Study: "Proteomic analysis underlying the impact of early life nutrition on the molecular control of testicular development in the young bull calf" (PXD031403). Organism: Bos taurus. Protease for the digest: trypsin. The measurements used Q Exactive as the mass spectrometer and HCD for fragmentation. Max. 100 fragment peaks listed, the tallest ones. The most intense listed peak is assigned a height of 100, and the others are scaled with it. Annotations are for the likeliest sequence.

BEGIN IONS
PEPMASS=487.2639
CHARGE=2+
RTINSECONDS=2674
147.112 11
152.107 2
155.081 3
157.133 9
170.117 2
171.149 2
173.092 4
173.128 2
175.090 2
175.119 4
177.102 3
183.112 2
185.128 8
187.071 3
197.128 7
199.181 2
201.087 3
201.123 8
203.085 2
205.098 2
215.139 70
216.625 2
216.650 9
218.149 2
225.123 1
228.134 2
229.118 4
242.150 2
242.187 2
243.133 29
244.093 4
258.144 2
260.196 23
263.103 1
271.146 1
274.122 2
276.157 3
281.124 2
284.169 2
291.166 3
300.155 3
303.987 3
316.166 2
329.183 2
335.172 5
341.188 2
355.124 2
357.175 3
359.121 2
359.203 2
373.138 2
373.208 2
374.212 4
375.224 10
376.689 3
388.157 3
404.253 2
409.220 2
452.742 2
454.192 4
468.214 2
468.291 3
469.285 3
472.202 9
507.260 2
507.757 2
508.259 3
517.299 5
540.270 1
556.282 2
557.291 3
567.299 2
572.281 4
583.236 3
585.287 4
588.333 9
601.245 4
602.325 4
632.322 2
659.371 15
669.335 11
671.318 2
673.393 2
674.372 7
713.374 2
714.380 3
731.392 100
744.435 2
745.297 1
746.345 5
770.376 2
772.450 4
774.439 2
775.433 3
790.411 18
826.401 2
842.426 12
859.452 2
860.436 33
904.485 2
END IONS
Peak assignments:
147.112 y1
187.071 internal EG
201.123 internal LD-CO
215.139 a2
225.123 b2-H2O
229.118 internal LD
242.187 y2-H2O
243.133 b2
244.093 internal EGG
260.196 y2
300.155 b3
329.183 a4
357.175 b4
375.224 y3
674.372 y6
731.392 y7
842.426 y8-H2O
860.436 y8
Candidate sequences:
1. LEGGELDLK (confidence 99%)
Modifications: none; Chemical formula: C42H72N10O16; Theoretical neutral mass: 972.5128 Da; Intensity explained: 54%; Backbone bonds with an ion: 7 of 8; Protein: AHNAK nucleoprotein (AHNAK, A0A3Q1NE82); Precursor neutral mass: 972.513 Da; Order not fixed by the main ion series: E5-L6